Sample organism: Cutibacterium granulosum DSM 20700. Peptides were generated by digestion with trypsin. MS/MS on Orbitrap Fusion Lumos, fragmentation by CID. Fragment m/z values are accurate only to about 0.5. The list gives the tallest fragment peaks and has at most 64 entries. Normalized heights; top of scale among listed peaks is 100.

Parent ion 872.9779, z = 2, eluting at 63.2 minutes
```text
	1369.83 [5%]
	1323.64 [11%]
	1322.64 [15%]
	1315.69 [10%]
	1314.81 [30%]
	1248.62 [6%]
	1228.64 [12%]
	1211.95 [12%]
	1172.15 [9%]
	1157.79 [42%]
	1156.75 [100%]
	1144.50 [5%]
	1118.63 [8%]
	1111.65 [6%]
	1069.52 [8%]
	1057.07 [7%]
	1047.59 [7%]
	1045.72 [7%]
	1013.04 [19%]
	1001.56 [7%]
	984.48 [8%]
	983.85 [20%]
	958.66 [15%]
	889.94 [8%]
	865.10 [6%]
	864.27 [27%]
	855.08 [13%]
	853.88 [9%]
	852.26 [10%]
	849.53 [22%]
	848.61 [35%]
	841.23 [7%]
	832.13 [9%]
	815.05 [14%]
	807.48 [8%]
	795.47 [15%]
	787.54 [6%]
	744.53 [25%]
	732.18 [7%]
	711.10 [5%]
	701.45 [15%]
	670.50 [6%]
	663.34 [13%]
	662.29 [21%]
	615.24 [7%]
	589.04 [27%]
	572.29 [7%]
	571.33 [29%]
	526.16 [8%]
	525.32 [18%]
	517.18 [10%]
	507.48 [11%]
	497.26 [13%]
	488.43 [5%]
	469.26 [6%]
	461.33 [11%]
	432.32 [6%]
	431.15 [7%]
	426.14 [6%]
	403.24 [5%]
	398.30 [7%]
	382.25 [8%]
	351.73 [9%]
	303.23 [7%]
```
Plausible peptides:
#1 IGM(+15.99)LGTPTTIGAVADALK (prob. 0.90)
Elemental formula: C76H133N19O25S
Precursor error: -1.6 ppm
Intensity explained: 40%
Cleavages seen: 6 of 17
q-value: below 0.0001
Source protein: pyridoxal kinase (H641_06870, U1FAH6)
Protein positions: 80-97
Precursor neutral mass: 1743.941 Da
Stretches of unproven order: I1-L4, P7-T8, T9-I10, G11-V13, A14-K18
Peaks accounted for:
* 403.24 = a4
* 488.43 = b5
* 571.33 = b6-18
* 572.29 = b6-18 isotope
* 670.50 = y7-17
* 744.53 = y8
* 787.54 = b8
* 807.48 = y17-18^2
* 864.27 = parent-18^2
* 958.66 = y10
* 1001.56 = b10
* 1111.65 = b12-18
* 1156.75 = y12
* 1157.79 = y12 isotope
* 1228.64 = b13
* 1314.81 = y14
* 1315.69 = y14 isotope